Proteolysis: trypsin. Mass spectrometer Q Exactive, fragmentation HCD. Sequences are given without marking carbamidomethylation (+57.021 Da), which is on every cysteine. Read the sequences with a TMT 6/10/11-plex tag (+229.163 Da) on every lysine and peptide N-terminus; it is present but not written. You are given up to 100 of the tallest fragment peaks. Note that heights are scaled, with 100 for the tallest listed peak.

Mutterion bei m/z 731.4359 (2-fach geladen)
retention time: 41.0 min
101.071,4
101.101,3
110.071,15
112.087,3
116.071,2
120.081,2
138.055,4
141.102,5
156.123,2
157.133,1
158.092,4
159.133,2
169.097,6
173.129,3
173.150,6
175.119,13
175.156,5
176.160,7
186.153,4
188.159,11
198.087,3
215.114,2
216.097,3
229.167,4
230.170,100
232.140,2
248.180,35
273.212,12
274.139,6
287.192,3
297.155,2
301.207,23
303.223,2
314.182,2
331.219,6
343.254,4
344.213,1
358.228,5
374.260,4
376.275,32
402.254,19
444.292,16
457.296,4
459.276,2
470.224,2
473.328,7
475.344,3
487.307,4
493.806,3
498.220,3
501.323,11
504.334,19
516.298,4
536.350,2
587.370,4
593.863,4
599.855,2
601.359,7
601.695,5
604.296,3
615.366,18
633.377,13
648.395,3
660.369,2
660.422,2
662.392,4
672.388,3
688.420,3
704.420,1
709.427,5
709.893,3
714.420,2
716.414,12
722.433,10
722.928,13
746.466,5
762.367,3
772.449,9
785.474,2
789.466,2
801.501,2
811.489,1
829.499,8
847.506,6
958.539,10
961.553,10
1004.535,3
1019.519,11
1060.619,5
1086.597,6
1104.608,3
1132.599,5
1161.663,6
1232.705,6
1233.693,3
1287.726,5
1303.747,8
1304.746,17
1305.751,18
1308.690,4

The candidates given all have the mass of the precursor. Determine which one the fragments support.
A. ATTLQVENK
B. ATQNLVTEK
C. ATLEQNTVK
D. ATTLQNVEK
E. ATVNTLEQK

Choice E, ATVNTLEQK.

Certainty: 99%
Assignments:
* 101.07 = imm(Q)
* 230.17 = cleaved tag
* 273.21 = a1
* 301.21 = b1
* 374.26 = a2
* 376.28 = y1
* 402.25 = b2
* 473.33 = a3
* 487.31 = y2-NH3
* 501.32 = b3
* 504.33 = y2
* 587.37 = a4
* 615.37 = b4
* 633.38 = y3
* 688.42 = a5
* 716.41 = b5
* 722.43 = prec-H2O²⁺
* 722.93 = prec-NH3²⁺
* 746.47 = y4
* 801.50 = a6
* 811.49 = b6-H2O
* 829.50 = b6
* 847.51 = y5
* 958.54 = b7
* 961.55 = y6
* 1060.62 = y7
* 1086.60 = b8
* 1161.66 = y8